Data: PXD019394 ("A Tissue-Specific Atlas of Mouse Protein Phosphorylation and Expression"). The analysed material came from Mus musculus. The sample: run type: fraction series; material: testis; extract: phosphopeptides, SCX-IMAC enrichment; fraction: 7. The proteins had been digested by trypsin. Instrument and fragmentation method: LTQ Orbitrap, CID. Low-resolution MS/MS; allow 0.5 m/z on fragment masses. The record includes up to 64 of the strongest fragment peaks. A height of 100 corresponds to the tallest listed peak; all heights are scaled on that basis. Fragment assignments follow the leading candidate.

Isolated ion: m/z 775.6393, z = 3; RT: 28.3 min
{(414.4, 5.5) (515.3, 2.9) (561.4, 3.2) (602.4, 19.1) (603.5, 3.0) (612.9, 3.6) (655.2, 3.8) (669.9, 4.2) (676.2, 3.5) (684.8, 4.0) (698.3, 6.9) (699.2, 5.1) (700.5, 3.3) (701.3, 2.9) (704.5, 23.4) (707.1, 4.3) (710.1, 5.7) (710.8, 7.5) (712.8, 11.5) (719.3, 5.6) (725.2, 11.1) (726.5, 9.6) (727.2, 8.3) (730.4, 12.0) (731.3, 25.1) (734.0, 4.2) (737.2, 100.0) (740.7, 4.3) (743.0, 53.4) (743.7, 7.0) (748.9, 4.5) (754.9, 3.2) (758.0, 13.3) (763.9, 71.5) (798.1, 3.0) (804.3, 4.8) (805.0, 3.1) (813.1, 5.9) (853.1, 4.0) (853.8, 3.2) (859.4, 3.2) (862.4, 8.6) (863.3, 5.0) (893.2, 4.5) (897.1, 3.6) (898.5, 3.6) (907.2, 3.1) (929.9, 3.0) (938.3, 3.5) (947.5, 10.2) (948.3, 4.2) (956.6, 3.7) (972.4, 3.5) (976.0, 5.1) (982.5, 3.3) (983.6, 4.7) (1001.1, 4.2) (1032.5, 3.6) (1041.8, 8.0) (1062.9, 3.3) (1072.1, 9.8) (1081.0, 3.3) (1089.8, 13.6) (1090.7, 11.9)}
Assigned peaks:
mz,ion
414.4,y4
515.3,y5
602.4,y6
603.5,y6 13C
684.8,b12-H3PO4²⁺
725.2,b12-H2O²⁺ or b12-NH3²⁺
730.4,y7
743.0,parent-H3PO4³⁺
859.4,y8
862.4,b14²⁺
947.5,b16-H2O²⁺
982.5,b8
Leading candidate: KPVSENS(ph)C(cam)SS(ph)DDEQSTGPIK
Reliability: 0.30
Alternative assignments: KPVSENS(ph)C(cam)S(ph)SDDEQSTGPIK - 0.25; KPVSENSC(cam)S(ph)S(ph)DDEQSTGPIK - 0.15; KPVS(ph)ENSC(cam)SS(ph)DDEQSTGPIK - 0.10
Neutral mass: 2323.896 Da